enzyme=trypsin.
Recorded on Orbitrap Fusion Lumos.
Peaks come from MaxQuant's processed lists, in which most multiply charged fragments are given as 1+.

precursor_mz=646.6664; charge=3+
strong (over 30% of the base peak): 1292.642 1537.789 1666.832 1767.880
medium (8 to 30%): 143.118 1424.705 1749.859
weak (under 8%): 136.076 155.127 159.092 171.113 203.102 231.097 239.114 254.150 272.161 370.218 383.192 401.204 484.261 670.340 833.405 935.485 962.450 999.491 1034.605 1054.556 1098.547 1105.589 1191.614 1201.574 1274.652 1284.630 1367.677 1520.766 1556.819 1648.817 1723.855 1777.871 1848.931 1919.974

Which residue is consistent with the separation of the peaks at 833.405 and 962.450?
gap=129.045; residue=glutamate (E); residue mass=129.043

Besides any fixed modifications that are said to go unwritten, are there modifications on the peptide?
Yes. To be listed: a heavy SILAC label on R7 and a heavy SILAC label on K17.

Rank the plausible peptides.
#1 AVTELGR[+10.0083]PAAEYWNSQK[+8.0142]: near certain, 99%

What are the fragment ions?
| m/z | ion |
|---|---|
| 136.076 | Imm-Y |
| 143.118 | a2 |
| 155.127 | y1 |
| 159.092 | Imm-W |
| 171.113 | b2 |
| 203.102 | int. TE-CO |
| 231.097 | int. TE |
| 254.150 | b3-H2O |
| 272.161 | b3 |
| 370.218 | y3 |
| 383.192 | b4-H2O |
| 401.204 | b4 |
| 484.261 | y4 |
| 670.340 | y5 |
| 833.405 | y6 |
| 962.450 | y7 |
| 1105.589 | b11 |
| 1201.574 | y10 |
| 1367.677 | y11 |
| 1424.705 | y12 |
| 1520.766 | y13-NH3 |
| 1537.789 | y13 |
| 1648.817 | y14-H2O |
| 1666.832 | y14 |
| 1749.859 | y15-H2O |
| 1767.880 | y15 |
| 1848.931 | y16-H2O |

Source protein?
HLA class II histocompatibility antigen, DP beta 1 chain (HLA-DPB1, P04440), residues 76 to 92.

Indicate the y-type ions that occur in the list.
y1, y3, y4, y5, y6, y7, y10, y11, y12, y13, y14 and y15.